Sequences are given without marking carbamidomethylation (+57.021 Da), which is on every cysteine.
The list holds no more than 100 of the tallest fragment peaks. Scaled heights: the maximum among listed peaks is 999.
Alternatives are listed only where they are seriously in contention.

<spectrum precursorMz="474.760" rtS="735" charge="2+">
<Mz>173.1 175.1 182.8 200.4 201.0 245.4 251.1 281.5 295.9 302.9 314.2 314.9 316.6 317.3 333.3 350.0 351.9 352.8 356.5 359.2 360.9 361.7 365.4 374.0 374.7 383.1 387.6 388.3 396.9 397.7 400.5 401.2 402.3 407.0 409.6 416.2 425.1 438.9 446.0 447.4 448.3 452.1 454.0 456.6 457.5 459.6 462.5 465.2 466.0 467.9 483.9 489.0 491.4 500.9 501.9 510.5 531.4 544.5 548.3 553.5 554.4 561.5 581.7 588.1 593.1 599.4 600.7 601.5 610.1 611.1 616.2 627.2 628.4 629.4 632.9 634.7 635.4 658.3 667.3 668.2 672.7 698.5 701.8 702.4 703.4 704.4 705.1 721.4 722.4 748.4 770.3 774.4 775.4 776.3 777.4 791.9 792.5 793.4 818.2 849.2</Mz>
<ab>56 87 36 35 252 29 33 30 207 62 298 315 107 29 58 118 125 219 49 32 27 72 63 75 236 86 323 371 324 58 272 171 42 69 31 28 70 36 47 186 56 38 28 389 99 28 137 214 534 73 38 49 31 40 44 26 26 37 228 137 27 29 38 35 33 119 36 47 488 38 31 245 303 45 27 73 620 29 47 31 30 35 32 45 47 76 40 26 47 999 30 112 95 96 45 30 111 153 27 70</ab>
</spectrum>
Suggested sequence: VTISTNGTR (very strong, 99%)
PTMs: none | Chemical formula: C38H69N13O15 | Matched intensity: 33% | Cleavages seen: 5 of 8 | Protein match: Pre-heme d1 synthase (Amuc_0791, B2UQ90) | Position in protein: 124-132 | Organism: Akkermansia muciniphila | Residues whose order the peaks leave open: V1-T2, T5-N6, G7-T8
Assignments: 175.1 is y_1, 333.3 is y_3, 548.3 is y_5, 635.4 is y_6, 748.4 is y_7, 374.7 is y_7 2+, 201.0 is b_2, 314.2 is b_3, 401.2 is b_4, 774.4 is b_8, 599.4 is b_6-NH3, 173.1 is a_2, 466.0 is parent-H2O 2+, 402.3 is b_4 isotope

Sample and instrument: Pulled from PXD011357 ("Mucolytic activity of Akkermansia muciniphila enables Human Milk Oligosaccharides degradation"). The sample is from Akkermansia muciniphila ATCC BAA-835. The study asks whether Akkermansia muciniphila can grow on human milk and degrade human milk oligosaccharides using its mucin-degrading enzymes. Label-free proteomics compared cells grown in basal medium with purified mucin (15 h) against cells grown with 10% human milk (48 h), with 4 biological replicates each and each gel lane cut into three slices. Conditions of this sample: strain: Muc T (ATCC BAA-835); material: cells; genotype: wild type; medium: basal medium with 0.5% purified mucin; time: 15 h. Digestion was done with trypsin. Peptides were fragmented with CID and the spectra were recorded on LTQ Orbitrap. Fragment masses are of low resolution, good to about 0.5 m/z.